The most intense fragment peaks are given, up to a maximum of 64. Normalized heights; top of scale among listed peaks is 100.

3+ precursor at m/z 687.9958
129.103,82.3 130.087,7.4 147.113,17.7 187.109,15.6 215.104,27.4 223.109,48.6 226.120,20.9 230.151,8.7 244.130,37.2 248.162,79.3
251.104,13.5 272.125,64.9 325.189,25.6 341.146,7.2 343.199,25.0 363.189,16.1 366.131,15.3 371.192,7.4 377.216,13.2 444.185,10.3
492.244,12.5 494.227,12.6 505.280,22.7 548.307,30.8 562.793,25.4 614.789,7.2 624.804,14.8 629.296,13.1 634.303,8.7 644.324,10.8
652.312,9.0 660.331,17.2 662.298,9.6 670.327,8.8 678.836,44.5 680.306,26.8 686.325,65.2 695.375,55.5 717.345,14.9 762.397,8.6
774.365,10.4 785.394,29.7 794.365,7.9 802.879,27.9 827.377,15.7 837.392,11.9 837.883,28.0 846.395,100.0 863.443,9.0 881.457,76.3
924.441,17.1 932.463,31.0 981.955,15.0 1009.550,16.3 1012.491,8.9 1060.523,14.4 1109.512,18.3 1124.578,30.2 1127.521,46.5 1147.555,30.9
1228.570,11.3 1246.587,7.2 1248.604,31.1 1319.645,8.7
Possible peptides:
* VDGVSGNNATSQFVGHDTTR - 99%
Molecular formula: C84H132N28O33
Mass error: +7.0 ppm
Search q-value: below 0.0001
Source protein: Small ribosomal subunit protein eS1 (rps3ae, Q6LZG0)
Protein's organism: Methanococcus maripaludis
Neutral mass: 2060.966 Da
Residues whose order the peaks leave open: G15-H16, T18-R20
Fragment ions:
129.103,82.3[unknown] 130.087,7.4[unknown] 147.113,17.7[unknown] 187.109,15.6[a2] 215.104,27.4[b2] 223.109,48.6[unknown] 226.120,20.9[unknown] 230.151,8.7[unknown] 244.130,37.2[a3] 248.162,79.3[unknown]
251.104,13.5[unknown] 272.125,64.9[b3] 325.189,25.6[unknown] 341.146,7.2[unknown] 343.199,25.0[a4] 363.189,16.1[unknown] 366.131,15.3[unknown] 371.192,7.4[b4] 377.216,13.2[y3] 444.185,10.3[unknown]
492.244,12.5[y4] 494.227,12.6[unknown] 505.280,22.7[unknown] 548.307,30.8[unknown] 562.793,25.4[unknown] 614.789,7.2[unknown] 624.804,14.8[y11 2+] 629.296,13.1[b7] 634.303,8.7[unknown] 644.324,10.8[unknown]
652.312,9.0[unknown] 660.331,17.2[unknown] 662.298,9.6[unknown] 670.327,8.8[unknown] 678.836,44.5[unknown] 680.306,26.8[unknown] 686.325,65.2[y6] 695.375,55.5[unknown] 717.345,14.9[y13 2+] 762.397,8.6[unknown]
774.365,10.4[y14 2+] 785.394,29.7[y7] 794.365,7.9[y15-NH3 2+] 802.879,27.9[y15 2+] 827.377,15.7[unknown] 837.392,11.9[y16-H2O 2+] 837.883,28.0[y16-NH3 2+] 846.395,100.0[y16 2+] 863.443,9.0[unknown] 881.457,76.3[unknown]
924.441,17.1[y18 2+] 932.463,31.0[y8] 981.955,15.0[y19 2+] 1009.550,16.3[unknown] 1012.491,8.9[unknown] 1060.523,14.4[y9] 1109.512,18.3[unknown] 1124.578,30.2[unknown] 1127.521,46.5[unknown] 1147.555,30.9[y10]
1228.570,11.3[unknown] 1246.587,7.2[unknown] 1248.604,31.1[y11] 1319.645,8.7[y12]
Probably co-isolated: SYDKWFGKDTK [z=2] - y1 147.113, y2 248.162, b2 251.104, y3 363.189, b3 366.131, b4 494.227, y5 548.307, b5 680.306, y6 695.375, b6 827.377, y7 881.457, y8 1009.550, b8 1012.491, y9 1124.578, b9 1127.521, b10 1228.570

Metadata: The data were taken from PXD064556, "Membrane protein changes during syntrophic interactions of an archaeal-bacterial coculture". Species listed for the study: Nitratidesulfovibrio vulgaris str. Hildenborough and Methanococcus maripaludis S2. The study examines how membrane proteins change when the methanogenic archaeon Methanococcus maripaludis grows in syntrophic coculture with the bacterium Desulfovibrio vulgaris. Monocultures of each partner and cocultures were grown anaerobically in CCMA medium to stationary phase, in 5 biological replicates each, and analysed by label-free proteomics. The sample: material: whole cells; medium: CCMA medium, anaerobic, 37 °C; time: stationary phase. The peptides come from proteins digested with trypsin. Instrument: Orbitrap Exploris 480; fragmentation: HCD.